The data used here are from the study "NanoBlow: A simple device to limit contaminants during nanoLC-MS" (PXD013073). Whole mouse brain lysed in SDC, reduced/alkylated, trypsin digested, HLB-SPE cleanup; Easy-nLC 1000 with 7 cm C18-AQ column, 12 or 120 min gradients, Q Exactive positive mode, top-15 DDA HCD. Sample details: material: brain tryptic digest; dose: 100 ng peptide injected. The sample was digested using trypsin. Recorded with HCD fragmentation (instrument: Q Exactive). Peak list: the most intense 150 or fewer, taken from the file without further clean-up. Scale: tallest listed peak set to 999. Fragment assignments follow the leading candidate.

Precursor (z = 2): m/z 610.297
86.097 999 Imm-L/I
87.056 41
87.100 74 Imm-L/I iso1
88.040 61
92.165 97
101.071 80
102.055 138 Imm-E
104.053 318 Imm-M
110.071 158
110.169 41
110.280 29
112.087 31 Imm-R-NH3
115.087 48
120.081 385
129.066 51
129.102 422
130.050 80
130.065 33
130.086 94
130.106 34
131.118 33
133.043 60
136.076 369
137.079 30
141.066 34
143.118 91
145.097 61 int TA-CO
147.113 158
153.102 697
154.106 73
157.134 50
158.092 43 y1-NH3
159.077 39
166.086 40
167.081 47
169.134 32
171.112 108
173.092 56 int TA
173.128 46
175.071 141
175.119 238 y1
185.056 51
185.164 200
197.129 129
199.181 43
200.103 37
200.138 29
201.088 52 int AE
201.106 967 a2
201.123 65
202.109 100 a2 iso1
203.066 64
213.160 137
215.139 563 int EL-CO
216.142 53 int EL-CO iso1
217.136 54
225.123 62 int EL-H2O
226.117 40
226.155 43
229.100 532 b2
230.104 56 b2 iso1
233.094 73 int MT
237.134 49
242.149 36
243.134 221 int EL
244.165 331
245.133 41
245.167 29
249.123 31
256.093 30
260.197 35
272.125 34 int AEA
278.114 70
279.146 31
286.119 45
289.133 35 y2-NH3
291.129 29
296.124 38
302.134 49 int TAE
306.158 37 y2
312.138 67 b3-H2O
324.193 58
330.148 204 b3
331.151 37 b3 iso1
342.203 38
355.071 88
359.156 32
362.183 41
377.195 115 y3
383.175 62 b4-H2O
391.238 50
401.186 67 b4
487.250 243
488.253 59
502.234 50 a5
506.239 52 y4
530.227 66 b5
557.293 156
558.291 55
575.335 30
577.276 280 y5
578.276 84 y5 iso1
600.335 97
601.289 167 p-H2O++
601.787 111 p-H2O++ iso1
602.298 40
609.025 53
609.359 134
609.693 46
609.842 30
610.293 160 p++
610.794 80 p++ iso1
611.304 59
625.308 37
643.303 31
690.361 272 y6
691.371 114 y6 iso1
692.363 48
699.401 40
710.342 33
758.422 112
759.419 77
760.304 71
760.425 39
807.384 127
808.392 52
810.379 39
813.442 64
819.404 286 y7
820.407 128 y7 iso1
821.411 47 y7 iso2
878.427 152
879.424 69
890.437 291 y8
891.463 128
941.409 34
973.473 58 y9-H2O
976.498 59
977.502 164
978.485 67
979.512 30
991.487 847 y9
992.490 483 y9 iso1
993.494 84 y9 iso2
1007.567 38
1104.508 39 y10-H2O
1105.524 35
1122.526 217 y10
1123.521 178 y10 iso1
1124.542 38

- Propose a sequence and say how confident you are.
  PMTAELAEAMR [99%]

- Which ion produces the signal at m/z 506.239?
  The ion observed at m/z 506.239 is y4. It represents the last 4 residues (EAMR), charge 1+.